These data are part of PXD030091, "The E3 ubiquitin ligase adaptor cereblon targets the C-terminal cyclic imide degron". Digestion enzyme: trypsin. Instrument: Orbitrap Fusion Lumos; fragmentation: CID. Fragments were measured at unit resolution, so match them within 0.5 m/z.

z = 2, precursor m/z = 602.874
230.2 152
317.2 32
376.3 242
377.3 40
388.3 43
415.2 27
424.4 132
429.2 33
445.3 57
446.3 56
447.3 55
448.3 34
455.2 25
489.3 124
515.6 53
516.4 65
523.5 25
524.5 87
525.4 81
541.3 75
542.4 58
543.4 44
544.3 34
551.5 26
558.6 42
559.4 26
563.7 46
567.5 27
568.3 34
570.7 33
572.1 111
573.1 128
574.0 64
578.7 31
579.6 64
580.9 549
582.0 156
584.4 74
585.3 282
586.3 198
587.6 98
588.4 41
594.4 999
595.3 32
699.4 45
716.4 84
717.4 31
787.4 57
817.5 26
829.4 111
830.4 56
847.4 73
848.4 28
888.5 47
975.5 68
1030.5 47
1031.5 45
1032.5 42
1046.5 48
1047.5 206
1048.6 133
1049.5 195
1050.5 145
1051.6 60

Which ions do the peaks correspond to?
376.3,y1+
716.4,y4+
817.5,y5+
888.5,y6+
317.2,b1+
388.3,b2+
489.3,b3+
829.4,b6+
699.4,y4-NH3+
568.3,b4-H2O+
377.3,y1+ isotope
717.4,y4+ isotope
830.4,b6+ isotope

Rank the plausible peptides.
(tmt)-SATPSRK(tmt) (good)

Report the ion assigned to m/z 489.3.
You are looking at b3+ at m/z 489.3, which corresponds to the first 3 residues (SAT), charge 1+.

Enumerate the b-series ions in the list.
b1, b2, b3 and b6.